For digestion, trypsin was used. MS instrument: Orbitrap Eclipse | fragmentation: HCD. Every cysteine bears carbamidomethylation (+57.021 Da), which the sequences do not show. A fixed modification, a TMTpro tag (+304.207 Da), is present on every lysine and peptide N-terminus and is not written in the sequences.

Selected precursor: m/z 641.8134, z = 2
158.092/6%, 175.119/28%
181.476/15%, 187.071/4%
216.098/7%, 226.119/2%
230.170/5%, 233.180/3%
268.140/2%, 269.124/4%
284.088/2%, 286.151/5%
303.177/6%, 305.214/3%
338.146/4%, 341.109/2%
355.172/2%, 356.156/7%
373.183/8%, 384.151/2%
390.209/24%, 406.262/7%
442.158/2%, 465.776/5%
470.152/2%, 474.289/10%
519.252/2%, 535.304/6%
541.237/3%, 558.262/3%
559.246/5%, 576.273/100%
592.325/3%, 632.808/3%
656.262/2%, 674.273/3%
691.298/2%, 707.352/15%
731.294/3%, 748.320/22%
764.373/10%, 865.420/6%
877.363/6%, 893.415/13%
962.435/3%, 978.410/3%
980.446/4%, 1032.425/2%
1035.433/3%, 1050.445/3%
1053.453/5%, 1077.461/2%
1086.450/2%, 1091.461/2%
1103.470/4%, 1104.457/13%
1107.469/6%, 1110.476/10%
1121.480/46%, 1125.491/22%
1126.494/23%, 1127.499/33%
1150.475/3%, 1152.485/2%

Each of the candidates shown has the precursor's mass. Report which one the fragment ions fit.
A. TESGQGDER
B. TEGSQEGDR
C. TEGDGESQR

C, TEGDGESQR. Matching b and y ions: 5 for A, 7 for B and 15 for C.

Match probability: 99%
Interpreted peaks: 576.27 y5, 175.12 y1, 390.21 y3, 748.32 y7, 707.35 b4, 893.42 b6, 764.37 b5, 373.18 y3-NH3, 406.26 b1, 216.10 internal SQ, 158.09 y1-NH3, 535.30 b2, 303.18 y2, 877.36 y8, 865.42 a6, 286.15 y2-NH3, 559.25 y5-NH3, 187.07 internal EG, 980.45 b7, 632.81 prec-H2O^2, 558.26 y5-H2O, 674.27 y6-NH3, 592.33 b3, 731.29 y7-NH3, 305.21 intact tag, 962.44 b7-H2O, 691.30 y6, 519.25 y4